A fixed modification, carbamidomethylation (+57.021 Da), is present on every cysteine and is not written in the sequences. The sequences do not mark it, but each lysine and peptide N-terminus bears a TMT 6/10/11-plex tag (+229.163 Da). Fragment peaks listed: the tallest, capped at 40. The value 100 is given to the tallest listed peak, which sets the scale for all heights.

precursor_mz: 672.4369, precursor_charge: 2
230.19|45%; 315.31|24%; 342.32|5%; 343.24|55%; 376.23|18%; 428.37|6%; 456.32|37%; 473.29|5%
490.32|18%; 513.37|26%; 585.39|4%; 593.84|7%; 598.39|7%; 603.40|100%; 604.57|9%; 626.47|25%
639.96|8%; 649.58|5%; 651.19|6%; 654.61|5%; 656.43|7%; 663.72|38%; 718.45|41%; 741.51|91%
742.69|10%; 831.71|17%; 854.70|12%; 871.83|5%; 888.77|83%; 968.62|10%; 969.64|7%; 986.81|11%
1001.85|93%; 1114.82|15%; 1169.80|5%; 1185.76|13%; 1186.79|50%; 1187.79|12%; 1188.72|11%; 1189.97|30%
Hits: {"IIGIDLNK": "high, 99%"}
Mods: only the fixed ones | Explained intensity: 76% | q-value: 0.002 | Measured neutral mass: 1342.859 Da | Order taken from the database: none
Interpreted peaks: y1 (376.23), y2 (490.32), y3 (603.40), y4 (718.45), y5 (831.71), y6 (888.77), y7 (1001.85), b1 (343.24), b2 (456.32), b3 (513.37), b4 (626.47), b5 (741.51), b6 (854.70), b7 (968.62), y2-17 (473.29), y3-18 (585.39), a1 (315.31), a2 (428.37), a4 (598.39), precursor-18^2+ (663.72), y3 M+1 (604.57), b5 M+1 (742.69), b7 M+1 (969.64)

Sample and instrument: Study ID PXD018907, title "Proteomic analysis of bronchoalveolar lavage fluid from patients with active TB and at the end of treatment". organism=Homo sapiens. Sample details: material: bronchoalveolar lavage fluid supernatant; mixed groups: active TB pretreatment and end of treatment in one TMT set; extract: albumin and IgG depleted, C18 StageTip fractionated peptides; fraction: fraction 6. Enzyme used for proteolysis: trypsin. The instrument was Orbitrap Fusion Lumos, and the fragmentation method was CID. Low-resolution MS/MS; allow 0.5 m/z on fragment masses.